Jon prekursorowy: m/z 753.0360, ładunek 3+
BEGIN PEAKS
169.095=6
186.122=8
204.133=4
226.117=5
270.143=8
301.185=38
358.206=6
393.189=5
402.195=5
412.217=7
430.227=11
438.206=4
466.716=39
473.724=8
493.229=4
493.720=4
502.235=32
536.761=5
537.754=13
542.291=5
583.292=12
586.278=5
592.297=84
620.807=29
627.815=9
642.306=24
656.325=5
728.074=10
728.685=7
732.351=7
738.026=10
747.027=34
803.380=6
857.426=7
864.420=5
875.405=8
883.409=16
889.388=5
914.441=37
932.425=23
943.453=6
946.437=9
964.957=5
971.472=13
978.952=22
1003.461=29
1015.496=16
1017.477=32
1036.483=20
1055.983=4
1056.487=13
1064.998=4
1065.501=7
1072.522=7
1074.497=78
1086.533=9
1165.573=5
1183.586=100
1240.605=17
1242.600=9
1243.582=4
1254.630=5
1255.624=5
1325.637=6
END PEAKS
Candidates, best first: {"(cam)-KGEGTTTAEAAPATGSKPDEPGK": 0.50, "K(cam)GEGTTTAEAAPATGSKPDEPGK": 0.20}
Localization is not certain.
Observed mass: 2256.086 Da
Ions assigned, taking the likeliest candidate: y2 at 204.133, y3 at 301.185, y4 at 430.227, y6 at 642.306, y8 at 857.426, y10 at 1015.496, y11 at 1086.533, y12 at 1183.586, y12++ at 592.297, y13 at 1254.630, y13++ at 627.815, y18++ at 864.420, y20++ at 943.453, y22++ at 1036.483, b1 at 186.122, b7 at 732.351, b8 at 803.380, b8++ at 402.195, b9 at 932.425, b9++ at 466.716, b10 at 1003.461, b10++ at 502.235, b11 at 1074.497, b11++ at 537.754, b12++ at 586.278, b20++ at 978.952, b22++ at 1055.983, y4-H2O at 412.217, y12-H2O at 1165.573, y12-H2O++ at 583.292, b2-NH3 at 226.117, b8-H2O++ at 393.189, b10-H2O++ at 493.229, b10-NH3++ at 493.720, b11-H2O at 1056.487, p-H2O+++ at 747.027, int AP at 169.095, int PAT at 270.143, int PATGSK at 542.291, y13 13C at 1255.624

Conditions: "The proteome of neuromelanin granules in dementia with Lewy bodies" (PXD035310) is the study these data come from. The biological source of the sample is Homo sapiens. The digest was prepared with trypsin. Fragmentation: HCD; instrument: Orbitrap Fusion Lumos.